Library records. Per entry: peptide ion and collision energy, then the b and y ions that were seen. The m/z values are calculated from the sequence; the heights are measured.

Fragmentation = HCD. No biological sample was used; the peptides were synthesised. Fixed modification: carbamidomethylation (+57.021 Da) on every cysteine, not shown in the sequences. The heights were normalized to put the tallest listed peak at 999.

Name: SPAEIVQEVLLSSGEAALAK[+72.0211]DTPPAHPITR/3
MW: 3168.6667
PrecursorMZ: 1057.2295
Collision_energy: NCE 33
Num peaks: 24
175.119 999 y1
185.092 283 b2
256.129 235 b3
385.172 460 b4
444.756 184 y8^2+
486.303 564 y4
498.256 292 b5
597.324 180 b6
623.362 139 y5
688.370 95 y12^2+
725.383 359 b7
854.425 125 b8
888.505 732 y8
953.494 140 b9
989.553 328 y9
1052.555 136 y20^2+
1066.578 115 b10
1104.580 421 y10
1141.592 103 b22^2+
1287.182 99 y24^2+
1304.696 163 y11
1375.733 271 y12
1488.817 120 y13
1539.790 190 b15

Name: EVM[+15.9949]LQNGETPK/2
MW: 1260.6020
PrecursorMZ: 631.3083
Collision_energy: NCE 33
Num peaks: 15
147.113 350 y1
229.118 227 b2
244.166 971 y2
345.213 449 y3
376.154 257 b3
387.193 34 y7^2+
474.256 35 y4
517.253 50 y9^2+
531.277 360 y5
645.320 933 y6
773.379 814 y7
886.463 999 y8
917.403 26 b8
1033.498 339 y9
1115.504 118 b10

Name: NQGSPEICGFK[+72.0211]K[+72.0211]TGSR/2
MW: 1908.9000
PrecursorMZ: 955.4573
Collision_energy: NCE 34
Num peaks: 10
175.119 412 y1
243.109 999 b2
300.130 338 b3
319.172 177 y3
387.162 207 b4
420.220 345 y4
620.336 320 y5
820.452 378 y6
967.521 157 y7
1024.542 834 y8

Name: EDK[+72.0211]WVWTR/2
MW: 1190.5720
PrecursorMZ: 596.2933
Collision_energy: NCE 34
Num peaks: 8
175.119 567 y1
276.167 284 y2
445.193 284 b3
462.246 999 y3
561.314 833 y4
631.272 52 b4
747.394 978 y5
947.510 134 y6

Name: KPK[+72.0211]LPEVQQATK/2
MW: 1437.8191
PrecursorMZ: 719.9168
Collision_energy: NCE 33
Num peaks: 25
147.113 241 y1
226.155 181 b2
248.160 215 y2
319.198 162 y3
426.271 106 b3
432.763 38 b7^2+
447.256 96 y4
450.743 22 y8^2+
496.792 27 b8^2+
539.355 359 b4
560.822 64 b9^2+
575.315 80 y5
655.869 392 y11^2+
674.383 72 y6
765.451 92 b6
803.426 39 y7
864.519 164 b7
900.479 999 y8
992.578 143 b8
1013.563 254 y9
1120.636 74 b9
1191.673 87 b10
1213.679 130 y10
1292.721 68 b11
1310.731 201 y11

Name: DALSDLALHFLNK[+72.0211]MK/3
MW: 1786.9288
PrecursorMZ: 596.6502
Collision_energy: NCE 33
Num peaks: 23
147.113 191 y1
187.071 797 b2
278.153 164 y2
300.155 244 b3
387.187 413 b4
478.269 147 y3
495.265 541 y7^2+
502.214 11 b5
551.807 164 y8^2+
587.326 176 y9^2+
592.312 313 y4
643.868 318 y10^2+
701.382 250 y11^2+
705.396 408 y5
744.898 999 y12^2+
801.440 359 y13^2+
852.465 788 y6
989.524 875 y7
1102.608 308 y8
1173.645 212 y9
1286.729 30 y10
1401.756 12 y11
1488.788 13 y12

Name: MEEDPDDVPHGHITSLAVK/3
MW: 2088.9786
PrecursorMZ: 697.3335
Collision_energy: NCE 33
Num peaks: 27
147.113 297 y1
246.181 199 y2
261.090 959 b2
317.218 147 y3
390.133 148 b3
430.302 44 y4
463.277 29 y9^2+
505.160 130 b4
517.334 67 y5
531.806 196 y10^2+
580.333 502 y11^2+
618.382 138 y6
629.867 183 y12^2+
687.380 131 y13^2+
731.466 83 y7
744.894 91 y14^2+
793.420 999 y15^2+
832.267 29 b7
850.934 140 y16^2+
868.525 97 y8
915.455 179 y17^2+
925.547 297 y9
931.335 22 b8
979.976 54 y18^2+
1062.605 126 y10
1159.658 916 y11
1258.727 36 y12

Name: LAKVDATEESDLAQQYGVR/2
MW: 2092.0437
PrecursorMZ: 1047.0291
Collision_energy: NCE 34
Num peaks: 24
175.119 305 y1
185.128 107 b2
313.223 277 b3
331.209 190 y3
412.292 728 b4
494.272 233 y4
527.319 199 b5
598.356 165 b6
622.331 193 y5
750.389 254 y6
821.426 320 y7
828.446 79 b8
934.510 638 y8
954.969 157 y17^2+
990.487 65 y18^2+
1049.537 265 y9
1136.569 602 y10
1159.548 67 b11
1265.612 578 y11
1394.655 553 y12
1495.702 760 y13
1566.740 595 y14
1681.766 999 y15
1780.835 414 y16